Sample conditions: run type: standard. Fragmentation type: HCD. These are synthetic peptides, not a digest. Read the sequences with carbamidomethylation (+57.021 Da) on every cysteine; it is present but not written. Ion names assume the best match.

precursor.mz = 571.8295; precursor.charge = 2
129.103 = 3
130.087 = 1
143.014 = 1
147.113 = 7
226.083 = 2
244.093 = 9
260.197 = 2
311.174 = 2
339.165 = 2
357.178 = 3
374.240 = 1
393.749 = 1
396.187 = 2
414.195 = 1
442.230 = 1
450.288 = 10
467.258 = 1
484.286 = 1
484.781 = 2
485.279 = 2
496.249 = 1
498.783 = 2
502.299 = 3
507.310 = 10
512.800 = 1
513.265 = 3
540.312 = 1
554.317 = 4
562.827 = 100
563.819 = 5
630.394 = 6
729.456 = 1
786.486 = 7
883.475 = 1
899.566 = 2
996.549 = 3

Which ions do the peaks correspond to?
| m/z | ion |
|---|---|
| 147.113 | y1 |
| 260.197 | y2 |
| 374.240 | y3 |
| 502.299 | y4 |
| 630.394 | y5 |
| 729.456 | y6 |
| 786.486 | y7 |
| 393.749 | y7++ |
| 899.566 | y8 |
| 450.288 | y8++ |
| 507.310 | y9++ |
| 244.093 | b2 |
| 357.178 | b3 |
| 414.195 | b4 |
| 513.265 | b5 |
| 883.475 | b8 |
| 996.549 | b9 |
| 498.783 | b9++ |
| 129.103 | y1-H2O |
| 130.087 | y1-NH3 |
| 484.286 | y4-H2O |
| 485.279 | y4-NH3 |
| 226.083 | b2-H2O |
| 339.165 | b3-H2O |
| 396.187 | b4-H2O |
| 562.827 | p-H2O++ |

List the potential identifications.
1. ENLGVKQNIK [very strong, 99%]